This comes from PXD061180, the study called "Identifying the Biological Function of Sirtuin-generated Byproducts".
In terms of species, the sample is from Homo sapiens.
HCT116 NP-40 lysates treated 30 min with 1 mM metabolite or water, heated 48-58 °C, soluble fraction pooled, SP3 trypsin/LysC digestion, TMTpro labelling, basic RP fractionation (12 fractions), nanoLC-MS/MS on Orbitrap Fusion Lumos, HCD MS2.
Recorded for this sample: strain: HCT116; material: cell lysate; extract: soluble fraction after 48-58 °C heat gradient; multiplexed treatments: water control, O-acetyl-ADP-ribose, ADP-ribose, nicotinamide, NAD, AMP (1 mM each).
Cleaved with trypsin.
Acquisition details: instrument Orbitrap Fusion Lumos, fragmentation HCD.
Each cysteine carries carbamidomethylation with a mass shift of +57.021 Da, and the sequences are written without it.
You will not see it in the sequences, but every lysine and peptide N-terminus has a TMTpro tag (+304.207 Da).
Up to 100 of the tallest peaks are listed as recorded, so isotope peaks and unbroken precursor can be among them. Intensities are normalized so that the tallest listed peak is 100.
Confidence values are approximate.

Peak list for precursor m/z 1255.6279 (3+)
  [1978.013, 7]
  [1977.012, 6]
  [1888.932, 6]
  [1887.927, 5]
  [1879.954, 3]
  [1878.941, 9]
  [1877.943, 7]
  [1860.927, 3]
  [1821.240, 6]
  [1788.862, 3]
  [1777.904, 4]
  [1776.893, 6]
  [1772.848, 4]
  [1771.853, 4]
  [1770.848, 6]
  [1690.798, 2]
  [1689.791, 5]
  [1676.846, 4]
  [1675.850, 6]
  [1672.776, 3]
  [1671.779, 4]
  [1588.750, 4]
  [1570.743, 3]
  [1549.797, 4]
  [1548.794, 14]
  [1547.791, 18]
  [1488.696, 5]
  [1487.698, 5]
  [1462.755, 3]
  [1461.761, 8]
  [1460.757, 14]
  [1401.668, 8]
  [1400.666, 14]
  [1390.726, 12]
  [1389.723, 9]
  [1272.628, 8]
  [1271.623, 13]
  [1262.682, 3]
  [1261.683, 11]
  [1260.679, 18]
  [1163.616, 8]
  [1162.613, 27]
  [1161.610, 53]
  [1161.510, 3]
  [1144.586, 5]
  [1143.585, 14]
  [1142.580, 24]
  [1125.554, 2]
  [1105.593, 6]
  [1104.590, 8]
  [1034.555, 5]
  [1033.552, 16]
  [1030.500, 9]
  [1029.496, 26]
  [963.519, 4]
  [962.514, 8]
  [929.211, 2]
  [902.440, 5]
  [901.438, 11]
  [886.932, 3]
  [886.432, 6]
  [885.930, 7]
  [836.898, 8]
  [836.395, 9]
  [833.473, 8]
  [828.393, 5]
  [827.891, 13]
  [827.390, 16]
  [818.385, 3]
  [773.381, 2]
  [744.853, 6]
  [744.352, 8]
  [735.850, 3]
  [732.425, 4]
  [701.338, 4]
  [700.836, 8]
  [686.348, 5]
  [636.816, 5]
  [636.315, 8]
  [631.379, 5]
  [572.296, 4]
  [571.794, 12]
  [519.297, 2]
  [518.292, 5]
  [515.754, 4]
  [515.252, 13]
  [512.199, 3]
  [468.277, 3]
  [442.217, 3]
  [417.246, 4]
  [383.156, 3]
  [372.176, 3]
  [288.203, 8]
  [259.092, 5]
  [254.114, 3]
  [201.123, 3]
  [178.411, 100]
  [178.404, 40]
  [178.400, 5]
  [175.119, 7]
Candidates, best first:
1. YW[Dioxidation]SQQIEESTTVVTTQSAEVGAAETTLTELR: fairly confident, 90%
Theoretical neutral mass: 3763.8601 Da
Precursor mass error: +0.5 ppm
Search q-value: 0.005
Protein's organism: Homo sapiens
Measured neutral mass: 3763.862 Da
Order taken from the database: none
Ion assignments: 1161.610 is y(11), 1162.613 is y(11) isotope, 1029.496 is b(5), 1142.580 is b(6), 1547.791 is y(15), 1260.679 is y(12), 1033.552 is y(9), 1548.794 is y(15) isotope, 1460.757 is y(14), 1143.585 is b(6) isotope, 1400.666 is b(8), 1271.623 is b(7), 1390.726 is y(13) isotope, 1261.683 is y(12) isotope, 901.438 is b(4), 1389.723 is y(13), 1030.500 is b(5) isotope, 1878.941 is y(18) isotope, 1104.590 is y(10), 962.514 is y(8), 833.473 is y(7), 288.203 is y(2), 1401.668 is b(8) isotope, 1461.761 is y(14) isotope, 1163.616 is y(11) 2nd isotope, 1272.628 is b(7) isotope, 1877.943 is y(18), 175.119 is y(1), 1978.013 is y(19) isotope, 1888.932 is b(13) isotope, 1105.593 is y(10) isotope, 1770.848 is b(12)-H2O, 1776.893 is y(17), 1675.850 is y(16), 1977.012 is y(19), 1887.927 is b(13), 686.348 is b(2), 1488.696 is b(9) isotope, 1034.555 is y(9) isotope, 1487.698 is b(9), 902.440 is b(4) isotope, 1689.791 is b(11), 1144.586 is b(6) 2nd isotope, 518.292 is y(4), 631.379 is y(5), 259.092 is internal-EE, 1777.904 is y(17) isotope, 1588.750 is b(10), 1676.846 is y(16) isotope, 732.425 is y(6), 1549.797 is y(15) 2nd isotope, 1671.779 is b(11)-H2O, 417.246 is y(3), 963.519 is y(8) isotope, 1772.848 is b(12)-H2O 2nd isotope, 1771.853 is b(12)-H2O isotope, 201.123 is internal-TV, 1262.682 is y(12) 2nd isotope, 372.176 is internal-IEE, 468.277 is b(1), 1570.743 is b(10)-H2O, 1672.776 is b(11)-H2O isotope, 1462.755 is y(14) 2nd isotope, 1860.927 is y(18)-NH3, 1879.954 is y(18) 2nd isotope, 1788.862 is b(12), 1690.798 is b(11) isotope, 773.381 is b(3), 519.297 is y(4) isotope, 1125.554 is b(6)-NH3